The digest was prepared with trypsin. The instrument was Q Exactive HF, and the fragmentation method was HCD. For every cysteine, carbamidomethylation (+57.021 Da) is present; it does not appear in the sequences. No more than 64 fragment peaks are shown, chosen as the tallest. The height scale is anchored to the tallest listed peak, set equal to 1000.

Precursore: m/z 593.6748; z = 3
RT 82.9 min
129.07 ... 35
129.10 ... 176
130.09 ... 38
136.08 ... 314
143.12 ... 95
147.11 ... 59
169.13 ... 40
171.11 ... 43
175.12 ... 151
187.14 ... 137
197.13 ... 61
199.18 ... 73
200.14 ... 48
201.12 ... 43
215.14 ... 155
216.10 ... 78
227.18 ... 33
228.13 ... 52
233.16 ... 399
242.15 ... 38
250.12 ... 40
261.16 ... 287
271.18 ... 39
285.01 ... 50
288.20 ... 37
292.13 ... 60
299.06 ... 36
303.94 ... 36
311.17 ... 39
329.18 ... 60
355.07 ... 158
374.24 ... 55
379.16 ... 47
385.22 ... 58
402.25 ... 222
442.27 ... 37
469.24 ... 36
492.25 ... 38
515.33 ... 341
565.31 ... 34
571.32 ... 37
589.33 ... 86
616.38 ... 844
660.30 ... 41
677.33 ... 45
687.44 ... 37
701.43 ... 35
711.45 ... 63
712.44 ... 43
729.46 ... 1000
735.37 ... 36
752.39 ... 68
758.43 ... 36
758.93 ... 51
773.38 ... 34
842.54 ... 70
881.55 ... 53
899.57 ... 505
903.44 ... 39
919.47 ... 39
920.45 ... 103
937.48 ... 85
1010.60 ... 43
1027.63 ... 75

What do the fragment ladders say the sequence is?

Given a precursor m/z of 593.6748 and a charge of 3+, the neutral mass equals 1778.003 Da.

y series from the C-terminal end, starting value H2O + H+ (19.018):
y1 175.12: +156.10 = R
y2 288.20: +113.08 = L/I
y3 402.25: +114.05 = N
y4 515.33: +113.08 = L/I
y5 616.38: +101.05 = T
y6 729.46: +113.08 = L/I
y7 842.54: +113.08 = L/I
y8 899.57: +57.03 = G
y9 1027.63: +128.06 = Q
Subtract the last y ion from the whole peptide (MH+): 751.38 = a gap that this step does not resolve

b series from the N-terminal end, starting value H+ (1.007):
b2 261.16: +260.15 = a gap that fits F + L/I (order open)
b3 374.24: +113.08 = L/I
b5 589.33: +215.09 = a gap that fits N + T, or Q + S (order open)
b6 752.39: +163.06 = Y
b8 937.48: +185.09 = a gap that fits A + N, or G + Q (order open)

Putting the steps together: [gap 260.15]L[gap 215.09]YQGLLTLNLR. This is not a full sequence. Each L may be isoleucine.

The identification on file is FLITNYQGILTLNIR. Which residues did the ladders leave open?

- FL: calculated 260.152, observed 260.15
- TN: calculated 215.091, observed 215.09
Whole peptide: calculated 1778.009 Da, measured 1778.003.

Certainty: 99%
Identified fragments: immonium Y = 136.08, internal GI-CO = 143.12, internal GI = 171.11, y1 = 175.12, internal IT-CO = 187.14, internal IT-H2O = 197.13, internal LI-CO = 199.18, internal LN-CO = 200.14, internal IT = 215.14, internal TN = 216.10, internal LI = 227.18, internal LN = 228.13, a2 = 233.16, b2 = 261.16, y2-NH3 = 271.18, y2 = 288.20, internal YQ = 292.13, internal ITN-H2O = 311.17, internal ITN = 329.18, b3 = 374.24, internal TNY = 379.16, y3-NH3 = 385.22, y3 = 402.25, internal LITN = 442.27, internal ITNY = 492.25, y4 = 515.33, b5-H2O = 571.32, b5 = 589.33, y5 = 616.38, y6-H2O = 711.45, y6-NH3 = 712.44, y6 = 729.46, b6-NH3 = 735.37, b6 = 752.39, y7 = 842.54, y8-H2O = 881.55, y8 = 899.57, b8-H2O = 919.47, b8-NH3 = 920.45, b8 = 937.48, y9-NH3 = 1010.60, y9 = 1027.63